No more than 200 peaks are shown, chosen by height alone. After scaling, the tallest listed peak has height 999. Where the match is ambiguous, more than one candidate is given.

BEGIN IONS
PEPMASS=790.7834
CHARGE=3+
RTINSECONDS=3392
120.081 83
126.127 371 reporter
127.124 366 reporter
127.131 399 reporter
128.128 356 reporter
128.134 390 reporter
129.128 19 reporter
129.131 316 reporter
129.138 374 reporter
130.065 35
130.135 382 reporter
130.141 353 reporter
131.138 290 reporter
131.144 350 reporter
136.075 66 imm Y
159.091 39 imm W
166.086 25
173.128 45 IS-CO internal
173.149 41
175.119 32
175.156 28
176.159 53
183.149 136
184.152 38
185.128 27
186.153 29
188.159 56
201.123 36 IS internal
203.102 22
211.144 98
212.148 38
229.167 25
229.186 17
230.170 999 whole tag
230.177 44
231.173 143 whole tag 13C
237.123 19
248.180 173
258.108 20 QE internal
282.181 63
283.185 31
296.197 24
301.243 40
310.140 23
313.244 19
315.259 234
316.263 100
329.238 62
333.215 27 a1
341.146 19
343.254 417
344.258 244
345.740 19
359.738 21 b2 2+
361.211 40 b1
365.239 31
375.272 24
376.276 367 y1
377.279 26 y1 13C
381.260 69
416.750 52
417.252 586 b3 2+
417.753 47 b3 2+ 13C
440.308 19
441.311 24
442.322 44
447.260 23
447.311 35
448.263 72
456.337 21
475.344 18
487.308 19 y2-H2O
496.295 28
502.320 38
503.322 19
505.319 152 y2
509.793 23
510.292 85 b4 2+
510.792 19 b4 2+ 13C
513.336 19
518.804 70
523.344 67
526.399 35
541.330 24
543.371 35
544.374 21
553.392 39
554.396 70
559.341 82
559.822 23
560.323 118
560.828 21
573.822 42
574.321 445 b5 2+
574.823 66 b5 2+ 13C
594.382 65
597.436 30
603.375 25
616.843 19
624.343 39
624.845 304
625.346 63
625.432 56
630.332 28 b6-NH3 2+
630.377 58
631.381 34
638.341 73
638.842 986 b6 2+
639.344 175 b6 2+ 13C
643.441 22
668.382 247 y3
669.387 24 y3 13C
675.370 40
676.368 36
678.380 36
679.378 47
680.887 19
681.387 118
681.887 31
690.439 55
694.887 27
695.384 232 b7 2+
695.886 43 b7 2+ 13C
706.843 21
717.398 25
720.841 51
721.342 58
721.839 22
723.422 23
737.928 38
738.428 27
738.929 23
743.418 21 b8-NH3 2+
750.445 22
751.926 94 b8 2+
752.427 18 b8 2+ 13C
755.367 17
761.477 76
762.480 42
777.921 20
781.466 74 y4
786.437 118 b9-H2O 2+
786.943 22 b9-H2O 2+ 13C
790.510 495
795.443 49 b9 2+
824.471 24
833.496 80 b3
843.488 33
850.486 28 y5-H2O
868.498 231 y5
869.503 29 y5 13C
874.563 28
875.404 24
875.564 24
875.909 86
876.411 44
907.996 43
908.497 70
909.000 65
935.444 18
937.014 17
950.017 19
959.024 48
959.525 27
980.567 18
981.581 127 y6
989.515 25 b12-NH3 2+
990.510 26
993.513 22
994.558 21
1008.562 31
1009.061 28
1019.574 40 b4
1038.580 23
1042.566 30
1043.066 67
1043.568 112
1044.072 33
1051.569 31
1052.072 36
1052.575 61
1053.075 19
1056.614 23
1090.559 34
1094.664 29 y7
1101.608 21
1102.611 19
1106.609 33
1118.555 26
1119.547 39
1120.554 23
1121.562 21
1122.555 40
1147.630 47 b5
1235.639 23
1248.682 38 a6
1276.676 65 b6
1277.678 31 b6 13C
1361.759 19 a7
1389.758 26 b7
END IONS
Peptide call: [+229.1629]-MK[+229.1629]DWQEIISLYEK[+229.1629], probability 99%
PTMs: a TMT 6/10/11-plex tag on the N-terminus, a TMT 6/10/11-plex tag on K2 and a TMT 6/10/11-plex tag on K13
Elemental formula: C101[13C]12H179N20[15N]3O29S
Theoretical neutral mass: 2369.3273 Da
Precursor error: +0.4 ppm
Intensity explained: 59%
Bonds covered: 12 of 12
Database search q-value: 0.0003
Taxon: Rattus norvegicus

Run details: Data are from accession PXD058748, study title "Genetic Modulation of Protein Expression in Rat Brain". Species: Rattus norvegicus. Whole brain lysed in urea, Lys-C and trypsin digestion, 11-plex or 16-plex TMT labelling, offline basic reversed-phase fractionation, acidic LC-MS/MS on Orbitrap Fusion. Experimental condition: material: whole brain. Proteolysis was carried out with trypsin. Fragment spectra were generated by HCD and measured on Orbitrap Fusion.